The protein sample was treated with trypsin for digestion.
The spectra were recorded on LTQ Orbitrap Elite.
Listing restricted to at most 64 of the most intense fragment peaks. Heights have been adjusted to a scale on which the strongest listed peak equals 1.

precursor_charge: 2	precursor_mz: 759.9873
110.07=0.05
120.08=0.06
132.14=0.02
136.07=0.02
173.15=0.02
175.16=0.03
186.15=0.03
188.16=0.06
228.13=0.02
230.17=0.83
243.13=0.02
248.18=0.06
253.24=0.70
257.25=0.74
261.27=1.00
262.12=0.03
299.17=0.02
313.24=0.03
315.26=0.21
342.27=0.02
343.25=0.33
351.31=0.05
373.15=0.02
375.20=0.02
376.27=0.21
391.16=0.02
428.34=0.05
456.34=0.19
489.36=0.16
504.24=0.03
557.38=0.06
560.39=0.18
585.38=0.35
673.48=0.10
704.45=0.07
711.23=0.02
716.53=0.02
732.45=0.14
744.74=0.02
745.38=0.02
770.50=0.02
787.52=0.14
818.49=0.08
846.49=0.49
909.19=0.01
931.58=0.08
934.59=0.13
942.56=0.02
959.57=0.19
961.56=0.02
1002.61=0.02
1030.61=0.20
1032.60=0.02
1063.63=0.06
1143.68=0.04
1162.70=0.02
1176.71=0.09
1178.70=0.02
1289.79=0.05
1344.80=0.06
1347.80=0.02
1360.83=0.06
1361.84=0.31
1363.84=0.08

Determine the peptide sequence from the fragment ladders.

For the precursor at m/z 759.9873 in charge state 2+, the neutral mass is 1517.960 Da.

With water plus a proton (19.018) as the starting point, the y ladder from the C-terminus reads:
y1 376.27: +357.25 = K(+229.16)
y2 489.36: +113.09 = L/I
y3 560.39: +71.03 = A
y4 673.48: +113.09 = L/I
y5 787.52: +114.04 = N
y6 934.59: +147.07 = F
y7 1063.63: +129.04 = E
y8 1176.71: +113.08 = L/I
Difference between MH+ and the last y ion: 342.26 = L/I with the terminal +229.16

Reading from the N-terminal end, the b series starts at a proton (1.007):
b1 343.25: +342.24 = L/I with the terminal +229.16
b2 456.34: +113.09 = L/I
b3 585.38: +129.04 = E
b4 732.45: +147.07 = F
b5 846.49: +114.04 = N
b6 959.57: +113.08 = L/I
b7 1030.61: +71.04 = A
Going from the last b ion to the whole peptide (MH+ minus water): 470.35 = a gap (could be K(+229.16) + L/I, in either order)

(+229.16)-LLEFNLALK(+229.16), calculated mass 1517.959 Da, is the peptide that was matched. Note that the steps do not separate L from I.

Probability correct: 0.99
Matched peaks:
immonium F: 120.08
int. NL: 228.13
intact tag: 230.17
int. LE: 243.13
int. FN: 262.12
int. NLA: 299.17
a1: 315.26
b1: 343.25
int. EFN-H2O: 373.15
int. FNL: 375.20
y1: 376.27
int. EFN: 391.16
a2: 428.34
b2: 456.34
y2: 489.36
int. LEFN: 504.24
a3: 557.38
y3: 560.39
b3: 585.38
y4: 673.48
a4: 704.45
b4: 732.45
y5-NH3: 770.50
y5: 787.52
a5: 818.49
b5: 846.49
a6: 931.58
y6: 934.59
b6: 959.57
a7: 1002.61
b7: 1030.61
y7: 1063.63
y8: 1176.71